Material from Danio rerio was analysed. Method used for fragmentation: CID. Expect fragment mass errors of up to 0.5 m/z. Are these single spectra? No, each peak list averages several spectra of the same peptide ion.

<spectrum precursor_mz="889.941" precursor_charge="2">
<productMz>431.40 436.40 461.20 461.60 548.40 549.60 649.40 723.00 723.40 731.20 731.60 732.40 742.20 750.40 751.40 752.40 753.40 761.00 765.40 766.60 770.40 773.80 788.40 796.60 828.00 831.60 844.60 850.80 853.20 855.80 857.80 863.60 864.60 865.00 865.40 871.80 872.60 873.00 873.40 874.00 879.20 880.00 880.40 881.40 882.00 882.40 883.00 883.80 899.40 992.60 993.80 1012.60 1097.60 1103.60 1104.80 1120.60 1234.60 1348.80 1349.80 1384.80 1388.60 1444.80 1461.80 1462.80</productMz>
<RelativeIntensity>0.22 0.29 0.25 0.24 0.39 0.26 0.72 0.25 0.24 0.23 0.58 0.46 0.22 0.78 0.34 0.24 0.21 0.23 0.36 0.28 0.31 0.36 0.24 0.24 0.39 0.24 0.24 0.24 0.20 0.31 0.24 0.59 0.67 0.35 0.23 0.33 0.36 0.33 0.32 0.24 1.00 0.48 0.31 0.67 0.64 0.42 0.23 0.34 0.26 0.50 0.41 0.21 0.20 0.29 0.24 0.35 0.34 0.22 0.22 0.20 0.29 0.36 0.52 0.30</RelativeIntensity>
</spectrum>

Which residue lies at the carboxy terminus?
K, lysine.

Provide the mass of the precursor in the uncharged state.
Using (m/z − 1.00728) × 2, the mass is 1777.867 Da.

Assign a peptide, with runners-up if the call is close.
1. WMLNNQELTTSSNIK (99%)

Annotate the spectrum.
* 431.40 = b3
* 461.20 = y4
* 548.40 = y5
* 649.40 = y6
* 731.60 = y13++
* 750.40 = y7
* 751.40 = y7 13C
* 770.40 = b6-NH3
* 863.60 = y8
* 899.40 = b7-NH3
* 992.60 = y9
* 1103.60 = y10-NH3
* 1120.60 = y10
* 1234.60 = y11
* 1348.80 = y12
* 1349.80 = y12 13C
* 1388.60 = b12-NH3
* 1461.80 = y13
* 1462.80 = y13 13C

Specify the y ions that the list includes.
y4, y5, y6, y7, y8, y9, y10, y11, y12 and y13.